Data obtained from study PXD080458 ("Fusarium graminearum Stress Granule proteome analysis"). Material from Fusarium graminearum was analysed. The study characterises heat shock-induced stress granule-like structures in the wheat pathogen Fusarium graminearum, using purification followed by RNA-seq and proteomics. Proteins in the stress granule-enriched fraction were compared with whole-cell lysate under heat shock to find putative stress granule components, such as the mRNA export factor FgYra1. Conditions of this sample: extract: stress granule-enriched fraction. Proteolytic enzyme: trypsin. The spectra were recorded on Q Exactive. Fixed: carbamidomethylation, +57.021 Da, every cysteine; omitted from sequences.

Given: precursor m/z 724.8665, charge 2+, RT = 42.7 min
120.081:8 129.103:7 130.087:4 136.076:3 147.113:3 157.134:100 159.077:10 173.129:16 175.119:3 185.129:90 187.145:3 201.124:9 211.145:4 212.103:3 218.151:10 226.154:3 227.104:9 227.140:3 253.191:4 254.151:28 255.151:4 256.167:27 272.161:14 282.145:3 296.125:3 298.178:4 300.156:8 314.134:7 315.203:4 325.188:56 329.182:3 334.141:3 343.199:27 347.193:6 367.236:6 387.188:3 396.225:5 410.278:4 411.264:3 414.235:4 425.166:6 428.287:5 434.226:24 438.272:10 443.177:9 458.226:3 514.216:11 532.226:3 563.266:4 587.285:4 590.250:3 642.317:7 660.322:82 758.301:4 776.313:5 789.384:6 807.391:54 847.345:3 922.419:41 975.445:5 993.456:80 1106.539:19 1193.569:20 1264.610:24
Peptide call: AIASIADFPESEAK, 99%
Modifications: none
Elemental formula: C64H101N15O23
Error: -0.7 ppm
From protein: Uncharacterized protein (FUG_LOCUS562294, A0A4U9F5E6)
Location: 429-442
Measured neutral mass: 1447.718 Da
Annotation: 120.081 [immonium F]; 129.103 [y1-H2O]; 130.087 [y1-NH3]; 147.113 [y1]; 157.134 [a2]; 159.077 [AS internal]; 185.129 [b2]; 201.124 [y2-NH3]; 218.151 [y2]; 227.104 [PE internal]; 254.151 [IAS-H2O internal]; 256.167 [b3]; 272.161 [IAS internal]; 296.125 [PES-H2O internal]; 300.156 [IAD internal]; 314.134 [PES internal]; 315.203 [a4]; 325.188 [b4-H2O]; 329.182 [y3-H2O]; 334.141 [ADF internal]; 343.199 [b4]; 347.193 [y3]; 387.188 [SIAD internal]; 434.226 [y4]; 438.272 [b5-H2O]; 443.177 [PESE internal]; 514.216 [PESEA internal]; 563.266 [y5]; 642.317 [y6-H2O]; 660.322 [y6]; 789.384 [y7-H2O]; 807.391 [y7]; 922.419 [y8]; 975.445 [y9-H2O]; 993.456 [y9]; 1106.539 [y10]; 1193.569 [y11]; 1264.610 [y12]